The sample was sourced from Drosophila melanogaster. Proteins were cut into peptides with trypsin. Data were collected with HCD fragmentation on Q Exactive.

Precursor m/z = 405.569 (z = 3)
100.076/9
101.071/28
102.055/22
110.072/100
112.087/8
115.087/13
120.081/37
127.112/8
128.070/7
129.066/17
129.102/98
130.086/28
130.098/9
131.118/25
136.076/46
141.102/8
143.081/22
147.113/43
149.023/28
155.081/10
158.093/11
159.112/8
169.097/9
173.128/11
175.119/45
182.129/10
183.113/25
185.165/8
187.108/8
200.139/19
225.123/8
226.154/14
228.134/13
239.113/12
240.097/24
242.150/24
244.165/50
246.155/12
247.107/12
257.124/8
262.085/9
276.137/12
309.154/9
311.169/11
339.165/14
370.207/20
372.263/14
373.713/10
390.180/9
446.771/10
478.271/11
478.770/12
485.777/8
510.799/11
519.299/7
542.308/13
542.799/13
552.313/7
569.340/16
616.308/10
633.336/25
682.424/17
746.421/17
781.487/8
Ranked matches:
1) IQQVLNM(+15.99)KPK - 0.99
Molecular formula: C53H95N15O15S
Calculated mass: 1213.6853 Da
Matched intensity: 40%
Cleavages seen: 8 of 9
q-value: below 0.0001
Fragment assignments: 147.113 y1; 244.165 y2; 372.263 y3; 519.299 y4; 633.336 y5; 746.421 y6; 373.713 y6(2+); 242.150 b2; 370.207 b3; 129.102 y1-H2O; 130.086 y1-NH3; 226.154 y2-H2O; 569.340 y5-CH4SO; 616.308 y5-NH3; 682.424 y6-CH4SO; 781.487 y7-CH4SO; 478.770 y8-NH3(2+); 542.799 y9-NH3(2+); 225.123 b2-NH3; 390.180 internal NM(+15.99)K; 101.071 imm Q